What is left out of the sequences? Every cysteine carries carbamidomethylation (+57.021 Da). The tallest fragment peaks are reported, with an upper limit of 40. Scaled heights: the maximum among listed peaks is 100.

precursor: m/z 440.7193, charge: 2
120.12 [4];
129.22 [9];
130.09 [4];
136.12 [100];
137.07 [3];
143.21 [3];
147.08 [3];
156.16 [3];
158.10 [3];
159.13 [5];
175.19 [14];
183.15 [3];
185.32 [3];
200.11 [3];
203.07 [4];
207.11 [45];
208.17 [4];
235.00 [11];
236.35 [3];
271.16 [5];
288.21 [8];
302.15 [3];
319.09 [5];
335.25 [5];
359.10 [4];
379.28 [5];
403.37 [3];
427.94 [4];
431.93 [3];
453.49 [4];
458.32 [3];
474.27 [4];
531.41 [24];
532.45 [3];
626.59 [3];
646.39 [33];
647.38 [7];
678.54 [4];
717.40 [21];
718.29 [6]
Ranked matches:
* YADGWLR	near certain
Molecular formula: C41H57N11O11 | Theoretical neutral mass: 879.4239 Da | Precursor mass error: +0.2 ppm | Explained intensity: 49% | Bonds covered: 6 of 6 | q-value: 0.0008 | Neutral mass: 879.424 Da | Order taken from the database: none
Annotation:
207.11 → a2
646.39 → y5
531.41 → y4
717.40 → y6
175.19 → y1
235.00 → b2
288.21 → y2
647.38 → y5 M+1
718.29 → y6 M+1
159.13 → imm W
271.16 → y2-NH3
474.27 → y3
158.10 → y1-NH3
532.45 → y4 M+1

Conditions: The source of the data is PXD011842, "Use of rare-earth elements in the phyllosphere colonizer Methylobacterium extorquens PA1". Sample species: Methylorubrum extorquens PA1. Recorded for this sample: strain: PA1; material: bacterial cells. The protease used was trypsin. Tandem mass spectra were obtained on Orbitrap Fusion by means of HCD fragmentation. Fragments were measured at unit resolution, so match them within 0.5 m/z.